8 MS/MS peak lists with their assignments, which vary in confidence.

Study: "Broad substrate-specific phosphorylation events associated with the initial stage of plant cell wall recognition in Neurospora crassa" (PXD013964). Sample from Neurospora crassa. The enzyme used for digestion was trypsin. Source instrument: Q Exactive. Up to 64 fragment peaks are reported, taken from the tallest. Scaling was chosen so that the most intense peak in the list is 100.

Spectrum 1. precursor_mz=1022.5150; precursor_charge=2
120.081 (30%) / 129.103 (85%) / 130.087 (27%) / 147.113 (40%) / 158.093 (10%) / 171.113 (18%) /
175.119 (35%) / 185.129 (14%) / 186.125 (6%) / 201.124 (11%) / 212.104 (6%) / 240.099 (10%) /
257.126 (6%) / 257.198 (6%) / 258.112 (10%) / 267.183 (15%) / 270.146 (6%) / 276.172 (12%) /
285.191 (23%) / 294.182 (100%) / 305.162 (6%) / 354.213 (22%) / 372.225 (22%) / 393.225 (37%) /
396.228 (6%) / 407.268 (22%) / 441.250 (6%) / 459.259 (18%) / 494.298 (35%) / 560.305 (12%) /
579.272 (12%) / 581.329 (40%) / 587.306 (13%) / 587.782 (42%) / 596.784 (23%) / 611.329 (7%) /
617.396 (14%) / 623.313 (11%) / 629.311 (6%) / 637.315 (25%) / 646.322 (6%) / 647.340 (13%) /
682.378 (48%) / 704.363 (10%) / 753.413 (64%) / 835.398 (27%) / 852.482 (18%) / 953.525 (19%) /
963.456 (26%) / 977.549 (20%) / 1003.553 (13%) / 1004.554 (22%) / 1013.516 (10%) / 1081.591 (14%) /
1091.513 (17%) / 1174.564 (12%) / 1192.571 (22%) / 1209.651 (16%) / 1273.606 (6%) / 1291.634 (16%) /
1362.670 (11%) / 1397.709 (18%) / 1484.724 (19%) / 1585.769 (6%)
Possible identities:
1. KGVSSTSGMQQTVATSSLFK 0.90
Theoretical neutral mass: 2043.0307 Da; Share of listed intensity explained: 80%; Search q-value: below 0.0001; Residues the ladder does not order: K1-G2
Peak identities: 294.182: y2; 129.103: y1-H2O; 753.413: y7; 682.378: y6; 587.782: b12-H2O(2+); 581.329: y5; 147.113: y1; 494.298: y4; 120.081: Imm-F; 130.087: y1-NH3; 835.398: b9; 963.456: b10; 637.315: b13-H2O(2+); 285.191: b3; 596.784: b12(2+); 1192.571: b12; 354.213: b4-H2O; 407.268: y3; 372.225: b4; 953.525: y9; 1484.724: y14; 1397.709: y13; 852.482: y8; 459.259: b5; 171.113: internal-VA; 1091.513: b11; 1291.634: b13; 1209.651: y11; 267.183: b3-H2O; 1081.591: y10; 647.340: b7; 560.305: b6; 1174.564: b12-H2O; 276.172: y2-H2O; 201.124: internal-TV; 1362.670: b14; 1013.516: precursor-H2O(2+); 704.363: b8; 441.250: b5-H2O; 257.198: a3; 186.125: b2; 646.322: b13(2+); 257.126: internal-QQ; 1273.606: b13-H2O

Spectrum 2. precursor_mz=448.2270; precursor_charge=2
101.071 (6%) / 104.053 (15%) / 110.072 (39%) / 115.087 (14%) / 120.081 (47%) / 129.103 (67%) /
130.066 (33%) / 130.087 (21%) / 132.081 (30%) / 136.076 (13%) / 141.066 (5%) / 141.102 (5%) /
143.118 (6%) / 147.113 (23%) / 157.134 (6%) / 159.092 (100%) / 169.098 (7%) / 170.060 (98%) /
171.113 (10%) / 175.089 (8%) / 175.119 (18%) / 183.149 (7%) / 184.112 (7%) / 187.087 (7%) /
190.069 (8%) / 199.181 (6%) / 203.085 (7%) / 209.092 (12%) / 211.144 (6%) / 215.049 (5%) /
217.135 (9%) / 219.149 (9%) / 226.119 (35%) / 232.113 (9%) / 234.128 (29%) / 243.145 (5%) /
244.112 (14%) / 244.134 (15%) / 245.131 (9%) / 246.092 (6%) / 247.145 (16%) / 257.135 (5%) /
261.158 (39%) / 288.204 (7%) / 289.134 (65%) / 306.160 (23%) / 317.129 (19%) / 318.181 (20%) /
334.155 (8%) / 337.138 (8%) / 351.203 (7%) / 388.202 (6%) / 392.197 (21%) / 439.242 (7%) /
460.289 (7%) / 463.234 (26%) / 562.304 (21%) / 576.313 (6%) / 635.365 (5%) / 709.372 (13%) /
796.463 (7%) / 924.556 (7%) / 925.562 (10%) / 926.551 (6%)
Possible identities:
1. WFVAMNK 0.99
Theoretical neutral mass: 894.4422 Da; Share of listed intensity explained: 41%; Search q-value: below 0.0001; Residues the ladder does not order: none
Peak identities: 159.092: Imm-W; 129.103: y1-H2O; 120.081: Imm-F; 261.158: y2; 463.234: y4; 147.113: y1; 306.160: a2; 392.197: y3; 130.087: y1-NH3; 562.304: y5; 318.181: internal-FVA; 317.129: internal-AMN; 104.053: Imm-M; 709.372: y6; 334.155: b2; 243.145: y2-H2O

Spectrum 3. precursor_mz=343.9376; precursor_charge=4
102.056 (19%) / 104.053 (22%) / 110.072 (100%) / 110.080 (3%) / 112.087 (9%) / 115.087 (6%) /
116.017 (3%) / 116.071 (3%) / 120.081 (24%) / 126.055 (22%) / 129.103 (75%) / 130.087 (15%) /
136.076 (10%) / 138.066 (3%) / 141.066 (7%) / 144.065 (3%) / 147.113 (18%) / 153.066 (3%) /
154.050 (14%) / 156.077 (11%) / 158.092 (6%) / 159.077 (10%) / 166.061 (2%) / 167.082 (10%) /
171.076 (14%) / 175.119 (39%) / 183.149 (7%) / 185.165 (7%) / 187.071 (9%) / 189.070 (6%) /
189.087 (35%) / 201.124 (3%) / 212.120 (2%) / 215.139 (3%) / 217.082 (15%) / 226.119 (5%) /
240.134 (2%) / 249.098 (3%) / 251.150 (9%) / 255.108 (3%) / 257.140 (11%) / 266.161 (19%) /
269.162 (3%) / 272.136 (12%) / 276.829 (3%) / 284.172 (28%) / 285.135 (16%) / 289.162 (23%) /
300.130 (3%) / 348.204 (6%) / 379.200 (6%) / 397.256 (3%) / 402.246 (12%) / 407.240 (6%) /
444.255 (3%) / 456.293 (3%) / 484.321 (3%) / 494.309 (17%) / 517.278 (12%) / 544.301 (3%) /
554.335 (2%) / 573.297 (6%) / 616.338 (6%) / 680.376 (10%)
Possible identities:
1. HFKTDKVDINR 0.99
Theoretical neutral mass: 1371.7259 Da; Share of listed intensity explained: 36%; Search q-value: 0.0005; Residues the ladder does not order: H1-F2, K3-K6
Peak identities: 110.072: Imm-H; 175.119: y1; 120.081: Imm-F; 289.162: y2; 285.135: b2; 272.136: y2-NH3; 402.246: y3; 517.278: y4; 257.140: a2; 112.087: Imm-R-NH3; 158.092: y1-NH3; 379.200: b6(2+); 616.338: y5

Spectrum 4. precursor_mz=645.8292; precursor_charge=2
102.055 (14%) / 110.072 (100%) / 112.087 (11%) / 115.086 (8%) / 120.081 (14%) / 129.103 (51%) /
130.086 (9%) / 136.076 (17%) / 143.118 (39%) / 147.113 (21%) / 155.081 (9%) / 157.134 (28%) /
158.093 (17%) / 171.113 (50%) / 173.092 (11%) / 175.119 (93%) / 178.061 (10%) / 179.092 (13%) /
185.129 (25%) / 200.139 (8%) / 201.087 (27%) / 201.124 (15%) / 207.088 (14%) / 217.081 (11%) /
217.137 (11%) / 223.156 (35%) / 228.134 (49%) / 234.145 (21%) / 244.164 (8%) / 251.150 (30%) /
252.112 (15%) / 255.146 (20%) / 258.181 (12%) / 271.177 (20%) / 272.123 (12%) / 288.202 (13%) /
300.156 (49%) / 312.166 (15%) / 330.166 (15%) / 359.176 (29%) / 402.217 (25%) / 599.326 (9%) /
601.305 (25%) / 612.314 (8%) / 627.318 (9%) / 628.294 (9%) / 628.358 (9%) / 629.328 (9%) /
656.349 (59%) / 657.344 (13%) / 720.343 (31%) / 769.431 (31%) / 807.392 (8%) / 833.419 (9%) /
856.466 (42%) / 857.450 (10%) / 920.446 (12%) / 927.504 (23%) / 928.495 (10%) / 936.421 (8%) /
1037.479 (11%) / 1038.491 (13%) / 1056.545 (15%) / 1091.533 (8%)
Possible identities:
1. VAEASLGNNLM[Oxidation]R 0.99
Theoretical neutral mass: 1289.6398 Da; Share of listed intensity explained: 37%; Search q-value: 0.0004; Residues the ladder does not order: V1-A2, G7-M11
Peak identities: 175.119: y1; 656.349: y6-CH4SO; 171.113: b2; 300.156: b3; 856.466: y8-CH4SO; 143.118: a2; 720.343: y6; 769.431: y7-CH4SO; 927.504: y9-CH4SO; 158.093: y1-NH3; 1056.545: y10-CH4SO; 102.055: Imm-E; 920.446: y8; 272.123: internal-AEA; 112.087: Imm-R-NH3; 599.326: y5-CH4SO; 833.419: y7

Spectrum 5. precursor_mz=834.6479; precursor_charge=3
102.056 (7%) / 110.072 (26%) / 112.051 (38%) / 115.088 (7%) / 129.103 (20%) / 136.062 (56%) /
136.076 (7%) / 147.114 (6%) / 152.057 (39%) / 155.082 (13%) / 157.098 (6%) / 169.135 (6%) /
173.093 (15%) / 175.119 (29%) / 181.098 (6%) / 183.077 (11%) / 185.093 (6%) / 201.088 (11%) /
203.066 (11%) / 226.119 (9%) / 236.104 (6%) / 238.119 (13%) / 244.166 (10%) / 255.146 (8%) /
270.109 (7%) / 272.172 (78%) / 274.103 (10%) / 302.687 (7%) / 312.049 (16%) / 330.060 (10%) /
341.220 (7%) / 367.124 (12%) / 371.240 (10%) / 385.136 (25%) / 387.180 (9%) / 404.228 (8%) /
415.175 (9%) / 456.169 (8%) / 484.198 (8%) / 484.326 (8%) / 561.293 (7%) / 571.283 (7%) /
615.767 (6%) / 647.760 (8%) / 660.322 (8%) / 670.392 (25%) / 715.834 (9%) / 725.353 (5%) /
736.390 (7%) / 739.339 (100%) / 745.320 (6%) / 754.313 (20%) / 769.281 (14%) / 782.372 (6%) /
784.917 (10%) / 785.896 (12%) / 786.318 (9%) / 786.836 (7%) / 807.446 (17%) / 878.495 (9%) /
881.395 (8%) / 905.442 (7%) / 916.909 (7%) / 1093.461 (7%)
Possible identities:
1. EASDAAT[Phospho]DDET[Phospho]DDQAHGELVPR 0.60
2. EAS[Phospho]DAATDDET[Phospho]DDQAHGELVPR 0.25
3. EAS[Phospho]DAAT[Phospho]DDETDDQAHGELVPR 0.05
The peaks do not settle the modification site.
Peak identities under the best match: 272.172: y2; 175.119: y1; 110.072: Imm-H; 385.136: b4-H2O; 670.392: y6; 807.446: y7; 173.093: a2; 201.088: b2; 183.077: b2-H2O; 274.103: internal-ASD; 371.240: y3; 878.495: y8; 660.322: y12-H3PO4(2+); 404.228: y7(2+); 255.146: y2-NH3; 456.169: b5-H2O; 484.326: y4; 102.056: a1; 561.293: y10(2+); 270.109: b3-H2O

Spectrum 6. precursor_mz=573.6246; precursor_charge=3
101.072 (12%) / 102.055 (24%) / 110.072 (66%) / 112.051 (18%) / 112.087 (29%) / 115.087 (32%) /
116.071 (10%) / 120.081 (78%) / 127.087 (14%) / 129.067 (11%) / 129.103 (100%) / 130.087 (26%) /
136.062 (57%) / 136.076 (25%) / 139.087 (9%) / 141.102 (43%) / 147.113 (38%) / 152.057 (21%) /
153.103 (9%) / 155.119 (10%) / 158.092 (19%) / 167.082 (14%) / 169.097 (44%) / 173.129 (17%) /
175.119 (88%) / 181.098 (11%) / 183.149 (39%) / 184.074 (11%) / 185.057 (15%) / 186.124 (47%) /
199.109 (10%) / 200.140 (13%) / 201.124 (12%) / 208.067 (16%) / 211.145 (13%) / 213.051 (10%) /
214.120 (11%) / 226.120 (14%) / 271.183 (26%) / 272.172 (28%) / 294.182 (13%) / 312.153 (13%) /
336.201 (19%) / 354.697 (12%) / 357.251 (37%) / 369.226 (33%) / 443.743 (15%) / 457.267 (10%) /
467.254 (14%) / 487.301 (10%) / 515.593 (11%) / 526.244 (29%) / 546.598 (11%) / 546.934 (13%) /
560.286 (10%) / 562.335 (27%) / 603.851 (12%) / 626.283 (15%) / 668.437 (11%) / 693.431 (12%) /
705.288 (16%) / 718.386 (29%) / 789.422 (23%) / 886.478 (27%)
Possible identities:
1. NVSNT[Phospho]PLGLSDIRPR 0.95
Theoretical neutral mass: 1717.8512 Da; Share of listed intensity explained: 20%; Residues the ladder does not order: N1-V2, S3-T5, P6-L7, G8-D11, I12-R13
Peak identities: 175.119: y1; 186.124: a2; 112.087: Imm-R-NH3; 272.172: y2; 562.335: y10(2+); 271.183: y4(2+); 158.092: y1-NH3; 603.851: y11-H3PO4(2+); 214.120: b2; 457.267: y8(2+)

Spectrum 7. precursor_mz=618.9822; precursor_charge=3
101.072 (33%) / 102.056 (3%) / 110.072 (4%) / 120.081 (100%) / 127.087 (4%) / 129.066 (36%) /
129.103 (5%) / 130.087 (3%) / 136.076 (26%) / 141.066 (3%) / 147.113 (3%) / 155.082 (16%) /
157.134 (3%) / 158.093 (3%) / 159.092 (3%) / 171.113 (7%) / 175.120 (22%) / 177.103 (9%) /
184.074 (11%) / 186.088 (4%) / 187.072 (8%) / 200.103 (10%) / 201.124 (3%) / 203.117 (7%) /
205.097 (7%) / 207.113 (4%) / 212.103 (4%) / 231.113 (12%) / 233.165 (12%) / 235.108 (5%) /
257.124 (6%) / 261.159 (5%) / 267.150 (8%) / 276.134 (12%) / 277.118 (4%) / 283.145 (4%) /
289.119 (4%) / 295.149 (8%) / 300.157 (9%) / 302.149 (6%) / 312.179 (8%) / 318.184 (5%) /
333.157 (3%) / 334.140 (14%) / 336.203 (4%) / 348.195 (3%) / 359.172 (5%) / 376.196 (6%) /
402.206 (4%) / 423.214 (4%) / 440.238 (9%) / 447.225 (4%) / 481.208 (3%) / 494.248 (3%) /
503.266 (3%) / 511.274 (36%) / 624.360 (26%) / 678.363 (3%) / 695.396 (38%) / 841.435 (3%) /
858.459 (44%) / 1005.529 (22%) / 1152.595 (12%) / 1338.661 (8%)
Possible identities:
1. GAAGFLGEFFYAIAQHR 0.99
Theoretical neutral mass: 1853.9213 Da; Share of listed intensity explained: 82%; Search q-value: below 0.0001; Residues the ladder does not order: G1-A2, F5-L6, G7-E8
Peak identities: 120.081: Imm-F; 858.459: y7; 695.396: y6; 129.066: b2; 511.274: y4; 101.072: a2; 136.076: Imm-Y; 624.360: y5; 175.120: y1; 1005.529: y8; 334.140: internal-GEF; 1152.595: y9; 233.165: internal-FL-CO; 276.134: internal-AGF; 200.103: b3; 300.157: internal-LGE; 440.238: y3; 177.103: internal-GF-CO; 187.072: internal-GE; 295.149: y2-NH3; 1338.661: y11; 312.179: y2; 171.113: internal-LG; 205.097: internal-GF; 257.124: b4; 261.159: internal-FL; 318.184: internal-GFL; 235.108: internal-YA; 110.072: Imm-H; 207.113: internal-YA-CO; 447.225: internal-FLGE; 277.118: internal-EF; 423.214: y3-NH3; 494.248: y4-NH3; 678.363: y6-NH3; 102.056: Imm-E; 158.093: y1-NH3; 503.266: y8(2+); 481.208: internal-GEFF; 841.435: y7-NH3; 348.195: internal-YAI

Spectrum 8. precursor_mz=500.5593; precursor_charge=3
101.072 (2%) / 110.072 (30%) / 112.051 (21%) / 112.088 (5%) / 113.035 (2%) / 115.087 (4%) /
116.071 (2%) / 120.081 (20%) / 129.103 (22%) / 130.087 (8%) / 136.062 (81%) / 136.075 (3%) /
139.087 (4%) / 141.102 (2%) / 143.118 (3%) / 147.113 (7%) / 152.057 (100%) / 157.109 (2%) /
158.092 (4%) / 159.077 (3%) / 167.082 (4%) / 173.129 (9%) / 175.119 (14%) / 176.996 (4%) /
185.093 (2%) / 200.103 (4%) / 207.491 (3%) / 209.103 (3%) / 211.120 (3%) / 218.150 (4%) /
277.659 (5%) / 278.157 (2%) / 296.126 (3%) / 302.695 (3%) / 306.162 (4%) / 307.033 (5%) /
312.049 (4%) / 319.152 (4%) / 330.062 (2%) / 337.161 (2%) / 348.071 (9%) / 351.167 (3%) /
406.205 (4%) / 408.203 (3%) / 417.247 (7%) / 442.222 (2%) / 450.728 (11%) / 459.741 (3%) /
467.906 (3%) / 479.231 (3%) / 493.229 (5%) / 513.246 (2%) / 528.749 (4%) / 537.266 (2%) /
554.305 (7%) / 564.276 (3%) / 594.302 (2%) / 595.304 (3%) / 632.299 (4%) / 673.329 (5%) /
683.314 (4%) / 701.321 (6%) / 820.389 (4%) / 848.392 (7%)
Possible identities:
1. ARSES[Phospho]STFHAQAK 0.35
2. ARSESS[Phospho]TFHAQAK 0.30
3. ARSESST[Phospho]FHAQAK 0.15
4. ARS[Phospho]ESSTFHAQAK 0.15
The peaks do not settle the modification site.
Peak identities under the best match: 110.072: Imm-H; 129.103: y1-H2O; 120.081: Imm-F; 130.087: y1-NH3; 147.113: y1; 417.247: y4; 554.305: y5; 848.392: b8-H3PO4; 701.321: b7-H3PO4; 277.659: y5(2+); 493.229: b9-H3PO4(2+); 112.088: Imm-R-NH3; 218.150: y2; 158.092: b3(2+); 528.749: b10-H3PO4(2+); 351.167: b7-H3PO4(2+); 211.120: b2-NH3; 467.906: precursor-H3PO4(3+); 337.161: internal-HAQ; 513.246: b5-H3PO4; 101.072: Imm-Q